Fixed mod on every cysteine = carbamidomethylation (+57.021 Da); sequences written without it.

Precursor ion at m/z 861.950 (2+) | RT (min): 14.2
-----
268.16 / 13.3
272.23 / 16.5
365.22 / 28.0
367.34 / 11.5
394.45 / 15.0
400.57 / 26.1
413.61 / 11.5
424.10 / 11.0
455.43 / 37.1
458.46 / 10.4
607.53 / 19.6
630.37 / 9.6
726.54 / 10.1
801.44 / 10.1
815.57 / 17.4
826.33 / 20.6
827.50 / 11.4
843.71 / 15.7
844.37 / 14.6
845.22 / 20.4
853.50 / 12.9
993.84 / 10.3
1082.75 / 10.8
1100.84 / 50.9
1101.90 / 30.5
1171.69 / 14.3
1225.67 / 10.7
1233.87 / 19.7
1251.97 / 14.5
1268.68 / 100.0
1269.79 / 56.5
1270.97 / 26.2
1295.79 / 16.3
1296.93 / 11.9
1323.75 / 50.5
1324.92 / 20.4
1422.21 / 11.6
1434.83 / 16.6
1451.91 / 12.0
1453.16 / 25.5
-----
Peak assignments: y2 at 272.23; y3 at 400.57; y8 at 815.57; y11 at 1100.84; y12 at 1171.69; y13 at 1268.68; b4 at 455.43; b14 at 1323.75; b15 at 1451.91; b15(2+) at 726.54; b15-NH3 at 1434.83; a14 at 1295.79; y11 iso1 at 1101.90; y13 iso1 at 1269.79; b14 iso1 at 1324.92
ID: LGQRPAPTSGASAEQPR
Reliability: 90%
Mods: none
Intensity explained: 56%
Residues the ladder does not order: L1-R4, P7-S9, G10-E14, P16-R17

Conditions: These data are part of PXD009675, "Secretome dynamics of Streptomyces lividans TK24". Material from Streptomyces lividans TK24 was analysed. The study follows how the secreted proteome of Streptomyces lividans TK24 changes with growth medium and growth phase. Cultures were grown in minimal medium, minimal medium with casamino acids, nutrient broth or phage medium. Culture supernatants were sampled in mid-log, late-log and stationary phase, with biological replicates. The sample: strain: TK24; material: culture supernatant (secretome); medium: minimal medium; time: late-log exponential phase; method: in-solution digestion. The peptides result from digestion with trypsin. Spectra were acquired by CID fragmentation. Fragment masses are of low resolution, good to about 0.5 m/z.